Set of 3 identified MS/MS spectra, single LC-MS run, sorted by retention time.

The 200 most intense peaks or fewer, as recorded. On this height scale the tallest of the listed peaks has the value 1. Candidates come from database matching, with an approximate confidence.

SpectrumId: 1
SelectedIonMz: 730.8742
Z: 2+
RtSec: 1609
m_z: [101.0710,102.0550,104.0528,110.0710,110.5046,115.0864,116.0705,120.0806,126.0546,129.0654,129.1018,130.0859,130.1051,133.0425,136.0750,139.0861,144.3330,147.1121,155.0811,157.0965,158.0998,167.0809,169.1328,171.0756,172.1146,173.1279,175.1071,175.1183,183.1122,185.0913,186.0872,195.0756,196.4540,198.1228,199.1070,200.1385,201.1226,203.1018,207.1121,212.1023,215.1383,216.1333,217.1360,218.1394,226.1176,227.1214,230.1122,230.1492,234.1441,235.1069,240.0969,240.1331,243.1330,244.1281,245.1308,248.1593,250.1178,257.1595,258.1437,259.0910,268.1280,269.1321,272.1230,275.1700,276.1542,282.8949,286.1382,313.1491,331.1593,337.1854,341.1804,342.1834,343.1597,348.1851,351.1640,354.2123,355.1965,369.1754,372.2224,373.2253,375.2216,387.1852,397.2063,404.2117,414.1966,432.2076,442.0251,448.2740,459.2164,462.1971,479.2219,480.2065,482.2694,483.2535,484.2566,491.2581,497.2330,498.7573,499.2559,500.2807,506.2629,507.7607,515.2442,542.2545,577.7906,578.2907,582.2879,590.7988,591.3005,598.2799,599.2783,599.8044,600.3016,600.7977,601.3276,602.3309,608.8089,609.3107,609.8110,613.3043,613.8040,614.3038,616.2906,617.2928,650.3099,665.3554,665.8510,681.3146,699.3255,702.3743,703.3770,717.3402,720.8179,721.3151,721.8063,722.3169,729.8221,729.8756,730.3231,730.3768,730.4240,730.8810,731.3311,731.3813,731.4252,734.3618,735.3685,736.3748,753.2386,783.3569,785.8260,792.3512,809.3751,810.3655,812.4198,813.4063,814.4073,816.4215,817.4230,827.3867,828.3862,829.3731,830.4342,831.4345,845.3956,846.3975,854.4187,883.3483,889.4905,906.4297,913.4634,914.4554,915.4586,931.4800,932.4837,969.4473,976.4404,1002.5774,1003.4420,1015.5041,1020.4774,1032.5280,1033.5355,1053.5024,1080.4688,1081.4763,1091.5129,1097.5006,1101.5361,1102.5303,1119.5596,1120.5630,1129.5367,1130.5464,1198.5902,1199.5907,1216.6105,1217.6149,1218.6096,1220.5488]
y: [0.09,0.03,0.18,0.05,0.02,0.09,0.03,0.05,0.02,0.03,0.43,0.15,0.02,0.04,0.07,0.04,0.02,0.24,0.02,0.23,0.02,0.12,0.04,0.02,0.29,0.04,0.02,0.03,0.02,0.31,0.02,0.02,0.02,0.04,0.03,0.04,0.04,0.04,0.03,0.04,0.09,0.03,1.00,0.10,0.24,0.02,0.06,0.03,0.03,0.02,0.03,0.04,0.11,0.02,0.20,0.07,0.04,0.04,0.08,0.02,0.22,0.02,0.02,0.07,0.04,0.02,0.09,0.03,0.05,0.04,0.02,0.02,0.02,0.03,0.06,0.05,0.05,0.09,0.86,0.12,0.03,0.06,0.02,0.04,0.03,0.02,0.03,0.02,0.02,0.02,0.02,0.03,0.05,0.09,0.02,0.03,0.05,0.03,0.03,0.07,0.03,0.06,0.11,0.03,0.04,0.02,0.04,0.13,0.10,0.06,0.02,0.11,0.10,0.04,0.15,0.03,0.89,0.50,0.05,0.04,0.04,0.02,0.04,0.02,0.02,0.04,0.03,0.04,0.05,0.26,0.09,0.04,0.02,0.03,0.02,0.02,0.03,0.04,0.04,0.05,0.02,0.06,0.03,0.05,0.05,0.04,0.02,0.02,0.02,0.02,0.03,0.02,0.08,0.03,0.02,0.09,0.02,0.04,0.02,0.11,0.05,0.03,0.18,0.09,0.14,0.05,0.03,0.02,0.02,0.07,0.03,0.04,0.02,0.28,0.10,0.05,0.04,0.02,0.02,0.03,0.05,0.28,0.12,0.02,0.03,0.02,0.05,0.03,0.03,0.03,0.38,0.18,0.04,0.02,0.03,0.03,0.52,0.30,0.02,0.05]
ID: MLPSTTQTTQPQK (99%)
Chemical formula: C61H105N17O22S
Monoisotopic mass: 1459.7341 Da
Share of listed intensity explained: 69%
Stretches of unproven order: none
Labelled peaks: 217.1360: a2, 608.8089: y11 2+, 372.2224: y3, 1216.6105: y11, 609.3107: y11 2+ 13C, 129.1018: y1-H2O, 1119.5596: y10, 185.0913: int(PS), 1217.6149: y11 13C, 931.4800: y8, 1032.5280: y9, 702.3743: y6, 226.1176: int(QP), 147.1121: y1, 157.0965: int(PS-CO), 268.1280: int(PST-H2O), 245.1308: b2, 830.4342: y7, 104.0528: Imm-M, 1120.5630: y10 13C, 601.3276: y5, 130.0859: y1-NH3, 1033.5355: y9 13C, 167.0809: int(PS-H2O), 373.2253: y3 13C, 599.8044: y11-H2O 2+, 515.2442: int(PSTTQ), 600.3016: y11-H2O 2+ 13C, 218.1394: a2 13C, 932.4837: y8 13C, 703.3770: y6 13C, 831.4345: y7 13C, 483.2535: y4-NH3, 101.0710: Imm-Q, 813.4063: y7-NH3, 286.1382: int(PST), 258.1437: y2-NH3, 500.2807: y4, 275.1700: y2, 387.1852: int(PSTT), 230.1122: int(TQ), 507.7607: y9-H2O 2+, 609.8110: y11 2+ 13C2, 482.2694: y4-H2O, 331.1593: int(TTQ), 355.1965: y3-NH3, 354.2123: y3-H2O, 613.3043: b6-H2O, 914.4554: y8-NH3, 665.3554: y12 2+, 257.1595: y2-H2O, 203.1018: int(TT), 198.1228: int(QP-CO), 616.2906: int(PSTTQT), 600.7977: y11-H2O 2+ 13C2, 212.1023: int(TQ-H2O), 313.1491: int(TTQ-H2O), 1102.5303: y10-NH3, 1199.5907: y11-NH3, 602.3309: y5 13C, 1015.5041: y9-NH3, 665.8510: y12 2+ 13C, 913.4634: y8-H2O, 1198.5902: y11-H2O, 130.1051: y1-H2O 13C, 1218.6096: y11 13C2, 915.4586: y8-NH3 13C, 812.4198: y7-H2O, 617.2928: int(PSTTQT) 13C, 814.4073: y7-NH3 13C, 175.1071: int(TT-CO), 459.2164: int(QTTQ), 484.2566: y4-NH3 13C, 269.1321: int(PST-H2O) 13C, 158.0998: int(PS-CO) 13C, 227.1214: int(QP) 13C, 614.3038: b6-H2O 13C, 432.2076: int(TTQT)

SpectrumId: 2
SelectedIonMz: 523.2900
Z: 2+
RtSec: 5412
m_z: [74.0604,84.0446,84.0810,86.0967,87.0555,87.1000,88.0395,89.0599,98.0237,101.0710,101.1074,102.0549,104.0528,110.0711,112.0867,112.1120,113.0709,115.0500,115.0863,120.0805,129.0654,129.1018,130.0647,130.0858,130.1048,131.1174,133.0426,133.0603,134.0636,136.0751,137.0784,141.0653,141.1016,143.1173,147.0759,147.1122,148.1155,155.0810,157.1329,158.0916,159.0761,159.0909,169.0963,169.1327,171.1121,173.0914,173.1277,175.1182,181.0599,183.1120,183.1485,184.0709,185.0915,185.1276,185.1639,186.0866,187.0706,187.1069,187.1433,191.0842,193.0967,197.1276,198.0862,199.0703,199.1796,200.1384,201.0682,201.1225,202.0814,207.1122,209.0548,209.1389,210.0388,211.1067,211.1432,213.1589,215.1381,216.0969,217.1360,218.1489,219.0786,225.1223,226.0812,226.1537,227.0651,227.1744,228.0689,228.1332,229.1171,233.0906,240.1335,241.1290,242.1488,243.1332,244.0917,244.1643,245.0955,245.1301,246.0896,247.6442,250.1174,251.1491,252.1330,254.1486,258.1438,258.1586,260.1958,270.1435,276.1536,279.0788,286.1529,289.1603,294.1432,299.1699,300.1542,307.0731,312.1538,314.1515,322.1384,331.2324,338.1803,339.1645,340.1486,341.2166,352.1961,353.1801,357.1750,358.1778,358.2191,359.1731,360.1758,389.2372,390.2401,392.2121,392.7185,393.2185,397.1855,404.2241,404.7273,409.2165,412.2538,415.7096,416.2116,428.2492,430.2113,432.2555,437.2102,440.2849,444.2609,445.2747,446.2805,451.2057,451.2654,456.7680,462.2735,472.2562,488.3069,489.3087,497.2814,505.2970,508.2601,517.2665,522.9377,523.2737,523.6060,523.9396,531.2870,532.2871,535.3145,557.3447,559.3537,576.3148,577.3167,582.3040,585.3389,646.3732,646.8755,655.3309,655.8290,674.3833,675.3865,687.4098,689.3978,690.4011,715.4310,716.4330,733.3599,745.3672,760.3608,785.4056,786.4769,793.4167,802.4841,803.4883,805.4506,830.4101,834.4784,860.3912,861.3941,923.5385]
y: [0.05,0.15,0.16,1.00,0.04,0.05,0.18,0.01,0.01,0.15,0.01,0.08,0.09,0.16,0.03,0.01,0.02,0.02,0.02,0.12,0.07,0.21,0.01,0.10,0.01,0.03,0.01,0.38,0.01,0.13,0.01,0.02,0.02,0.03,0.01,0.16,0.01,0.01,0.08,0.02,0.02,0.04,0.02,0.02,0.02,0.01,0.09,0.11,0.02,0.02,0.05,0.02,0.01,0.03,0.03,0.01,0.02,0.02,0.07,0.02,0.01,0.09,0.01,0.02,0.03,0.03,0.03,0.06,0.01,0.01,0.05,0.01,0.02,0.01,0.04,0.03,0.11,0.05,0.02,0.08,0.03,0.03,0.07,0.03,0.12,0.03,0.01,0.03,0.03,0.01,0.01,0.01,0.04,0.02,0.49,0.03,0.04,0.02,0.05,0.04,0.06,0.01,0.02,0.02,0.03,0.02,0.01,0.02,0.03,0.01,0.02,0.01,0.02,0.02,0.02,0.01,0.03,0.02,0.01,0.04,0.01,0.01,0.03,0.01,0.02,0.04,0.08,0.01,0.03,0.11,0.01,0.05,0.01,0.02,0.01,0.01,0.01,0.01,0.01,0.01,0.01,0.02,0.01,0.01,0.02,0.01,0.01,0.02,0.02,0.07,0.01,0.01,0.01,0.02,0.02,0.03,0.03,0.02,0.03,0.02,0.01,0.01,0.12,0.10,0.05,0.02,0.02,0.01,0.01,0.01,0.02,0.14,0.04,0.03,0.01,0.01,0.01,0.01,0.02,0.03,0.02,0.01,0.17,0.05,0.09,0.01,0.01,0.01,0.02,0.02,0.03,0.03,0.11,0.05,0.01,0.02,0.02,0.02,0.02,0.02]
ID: DQLLMNLAK (99%)
Chemical formula: C45H80N12O14S
Monoisotopic mass: 1044.5638 Da
Share of listed intensity explained: 51%
Stretches of unproven order: D1-Q2
Labelled peaks: 86.0967: Imm-L/I, 244.0917: b2, 129.1018: y1-H2O, 88.0395: a1, 689.3978: y6, 147.1122: y1, 84.0810: Imm-K-NH3, 101.0710: Imm-Q, 84.0446: Imm-Q-NH3, 576.3148: y5, 227.0651: b2-NH3, 802.4841: y7, 359.1731: int(LMN), 130.0858: y1-NH3, 104.0528: Imm-M, 157.1329: int(LA-CO), 357.1750: b3, 218.1489: y2, 445.2747: y4, 226.0812: b2-H2O, 201.1225: y2-NH3, 246.0896: int(MN), 690.4011: y6 13C, 803.4883: y7 13C, 87.1000: Imm-L/I 13C, 216.0969: a2, 245.0955: b2 13C, 331.2324: y3, 577.3167: y5 13C, 87.0555: Imm-N, 242.1488: int(QL), 227.1744: int(LL), 472.2562: int(LLMN), 200.1384: y2-H2O, 228.1332: int(NL), 199.1796: int(LL-CO), 185.1276: int(LA), 340.1486: b3-NH3, 299.1699: int(NLA), 430.2113: int(MNLA), 217.1360: int(LM-CO), 245.1301: int(LM), 446.2805: y4 13C, 130.1048: y1-H2O 13C, 428.2492: y4-NH3, 358.1778: b3 13C, 148.1155: y1 13C, 228.0689: b2-NH3 13C, 101.1074: Imm-K, 360.1758: int(LMN) 13C, 339.1645: b3-H2O

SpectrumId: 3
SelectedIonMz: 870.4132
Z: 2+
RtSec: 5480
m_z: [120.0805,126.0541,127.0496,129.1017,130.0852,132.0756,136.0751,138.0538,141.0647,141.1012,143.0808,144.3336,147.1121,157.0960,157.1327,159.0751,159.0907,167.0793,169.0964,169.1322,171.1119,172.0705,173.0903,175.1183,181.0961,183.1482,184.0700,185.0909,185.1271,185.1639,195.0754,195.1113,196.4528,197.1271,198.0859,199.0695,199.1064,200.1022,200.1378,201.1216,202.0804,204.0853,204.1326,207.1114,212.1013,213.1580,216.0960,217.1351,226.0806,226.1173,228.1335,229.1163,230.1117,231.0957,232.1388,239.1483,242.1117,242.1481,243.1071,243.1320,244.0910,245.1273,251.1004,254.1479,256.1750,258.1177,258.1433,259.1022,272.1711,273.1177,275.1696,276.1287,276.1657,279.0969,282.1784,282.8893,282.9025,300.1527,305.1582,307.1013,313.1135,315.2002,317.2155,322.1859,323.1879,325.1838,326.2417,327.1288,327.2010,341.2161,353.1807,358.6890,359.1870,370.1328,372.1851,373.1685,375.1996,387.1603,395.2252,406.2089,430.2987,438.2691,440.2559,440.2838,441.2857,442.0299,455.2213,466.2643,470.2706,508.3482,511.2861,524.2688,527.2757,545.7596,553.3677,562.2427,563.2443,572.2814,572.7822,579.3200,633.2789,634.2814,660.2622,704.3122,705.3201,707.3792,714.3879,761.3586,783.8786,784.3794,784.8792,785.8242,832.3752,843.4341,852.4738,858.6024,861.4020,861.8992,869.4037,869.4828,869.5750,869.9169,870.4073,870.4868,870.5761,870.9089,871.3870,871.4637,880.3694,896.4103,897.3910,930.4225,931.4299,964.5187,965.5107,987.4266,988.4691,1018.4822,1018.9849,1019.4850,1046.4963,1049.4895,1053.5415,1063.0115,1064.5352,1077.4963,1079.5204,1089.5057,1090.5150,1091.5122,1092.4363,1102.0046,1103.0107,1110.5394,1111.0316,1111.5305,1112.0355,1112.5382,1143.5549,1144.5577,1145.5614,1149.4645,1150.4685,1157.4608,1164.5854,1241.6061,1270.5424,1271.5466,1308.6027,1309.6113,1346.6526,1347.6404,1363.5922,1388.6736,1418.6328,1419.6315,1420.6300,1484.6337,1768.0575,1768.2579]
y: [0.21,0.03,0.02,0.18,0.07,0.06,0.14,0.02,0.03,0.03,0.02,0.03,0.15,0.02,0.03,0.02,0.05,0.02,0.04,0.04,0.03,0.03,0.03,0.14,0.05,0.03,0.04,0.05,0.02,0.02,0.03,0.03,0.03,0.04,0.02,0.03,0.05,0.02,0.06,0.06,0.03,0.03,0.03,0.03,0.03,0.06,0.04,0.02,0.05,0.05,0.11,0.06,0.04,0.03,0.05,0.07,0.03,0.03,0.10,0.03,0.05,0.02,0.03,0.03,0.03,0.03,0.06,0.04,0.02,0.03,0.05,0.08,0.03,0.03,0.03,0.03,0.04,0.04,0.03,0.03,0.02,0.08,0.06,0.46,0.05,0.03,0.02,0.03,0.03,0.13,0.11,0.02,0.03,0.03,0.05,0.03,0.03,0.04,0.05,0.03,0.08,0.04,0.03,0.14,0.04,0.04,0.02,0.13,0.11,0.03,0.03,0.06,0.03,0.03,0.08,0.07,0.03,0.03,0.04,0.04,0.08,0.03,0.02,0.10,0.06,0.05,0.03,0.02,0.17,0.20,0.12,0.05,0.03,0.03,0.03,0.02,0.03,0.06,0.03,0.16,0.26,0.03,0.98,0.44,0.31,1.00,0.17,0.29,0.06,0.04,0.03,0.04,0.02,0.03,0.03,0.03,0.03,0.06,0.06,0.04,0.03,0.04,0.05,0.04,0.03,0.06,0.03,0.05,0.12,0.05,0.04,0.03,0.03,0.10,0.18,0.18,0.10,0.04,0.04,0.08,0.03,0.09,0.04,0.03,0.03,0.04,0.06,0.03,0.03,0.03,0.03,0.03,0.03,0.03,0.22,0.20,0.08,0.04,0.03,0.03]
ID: VRVDIMENQSMDFR (90%)
Chemical formula: C72H118N22O24S2
Monoisotopic mass: 1738.8131 Da
Share of listed intensity explained: 28%
Stretches of unproven order: V1-R2, V3-D4, N8-D12
Labelled peaks: 870.9089: precursor 2+ 13C, 870.4073: precursor 2+, 322.1859: y2, 1418.6328: b12, 120.0805: Imm-F, 1419.6315: b12 13C, 175.1183: y1, 470.2706: b4, 1420.6300: b12 13C2, 239.1483: b2-NH3, 1270.5424: y10, 861.8992: precursor-NH3 2+, 323.1879: y2 13C, 1484.6337: y12, 305.1582: y2-NH3, 1157.4608: y9, 861.4020: precursor-H2O 2+, 714.3879: b6, 843.4341: b7, 897.3910: y7, 256.1750: b2, 1271.5466: y10 13C

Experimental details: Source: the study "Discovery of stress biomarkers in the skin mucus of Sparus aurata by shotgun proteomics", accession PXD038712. Organism: Sparus aurata. For digestion, trypsin was used. Spectra from Q Exactive.